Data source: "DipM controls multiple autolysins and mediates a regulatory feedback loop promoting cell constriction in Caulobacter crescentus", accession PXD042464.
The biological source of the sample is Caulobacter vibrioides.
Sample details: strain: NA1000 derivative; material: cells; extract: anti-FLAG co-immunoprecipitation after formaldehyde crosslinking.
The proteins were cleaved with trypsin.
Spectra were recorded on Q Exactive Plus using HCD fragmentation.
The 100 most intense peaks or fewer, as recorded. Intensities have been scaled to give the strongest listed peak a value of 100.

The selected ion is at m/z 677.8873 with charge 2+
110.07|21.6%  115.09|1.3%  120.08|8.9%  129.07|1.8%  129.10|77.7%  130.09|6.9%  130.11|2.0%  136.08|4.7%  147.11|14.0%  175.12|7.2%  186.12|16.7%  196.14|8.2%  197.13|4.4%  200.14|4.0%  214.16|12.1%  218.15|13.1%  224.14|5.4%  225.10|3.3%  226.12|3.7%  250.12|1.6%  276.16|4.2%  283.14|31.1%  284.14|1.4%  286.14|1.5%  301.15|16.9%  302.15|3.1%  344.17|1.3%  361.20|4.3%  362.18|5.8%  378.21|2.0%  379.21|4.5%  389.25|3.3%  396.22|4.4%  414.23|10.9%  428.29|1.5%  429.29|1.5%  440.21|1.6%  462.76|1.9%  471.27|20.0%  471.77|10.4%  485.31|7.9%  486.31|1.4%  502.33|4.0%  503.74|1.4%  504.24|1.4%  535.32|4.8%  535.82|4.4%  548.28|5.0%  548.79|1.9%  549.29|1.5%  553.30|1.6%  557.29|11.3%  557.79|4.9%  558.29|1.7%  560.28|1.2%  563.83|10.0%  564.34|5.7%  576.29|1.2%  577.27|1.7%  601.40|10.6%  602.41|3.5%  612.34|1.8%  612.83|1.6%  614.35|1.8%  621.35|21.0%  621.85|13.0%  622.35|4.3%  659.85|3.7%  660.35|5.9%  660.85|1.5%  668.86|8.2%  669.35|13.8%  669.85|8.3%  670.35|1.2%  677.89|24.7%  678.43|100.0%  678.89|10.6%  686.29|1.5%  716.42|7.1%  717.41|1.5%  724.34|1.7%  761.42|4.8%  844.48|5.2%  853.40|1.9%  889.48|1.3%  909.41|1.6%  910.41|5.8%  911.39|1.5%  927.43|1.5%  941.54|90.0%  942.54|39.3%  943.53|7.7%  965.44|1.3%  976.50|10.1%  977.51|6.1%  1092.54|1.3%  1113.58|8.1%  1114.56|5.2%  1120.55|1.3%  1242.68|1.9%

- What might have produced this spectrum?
  * IN(deam)GKPQDVIITR 0.99

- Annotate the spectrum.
  175.12 y1, 276.16 y2, 286.14 b3, 301.15 int. N(deam)GK, 302.15 int. N(deam)GK iso1, 389.25 y3, 396.22 b4-18, 414.23 b4, 440.21 int. PQDV, 462.76 y8-17^2+, 471.27 y8^2+, 471.77 y8^2+ iso1, 485.31 y4-17, 486.31 y4-17 iso1, 502.33 y4, 535.32 y9^2+, 535.82 y9^2+ iso1, 553.30 int. PQDVI, 563.83 y10^2+, 564.34 y10^2+ iso1, 601.40 y5, 602.41 y5 iso1, 612.34 y11-18^2+, 612.83 y11-17^2+, 621.35 y11^2+, 621.85 y11^2+ iso1, 622.35 y11^2+ iso2, 677.89 parent^2+, 716.42 y6, 844.48 y7, 941.54 y8, 942.54 y8 iso1

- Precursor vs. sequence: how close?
  m/z calculated: 677.8881. Resulting error: -1.2 ppm.

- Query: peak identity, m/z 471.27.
  The peak at m/z 471.27 is the ion y8^2+, which here means the last 8 residues (PQDVIITR), charge 2+.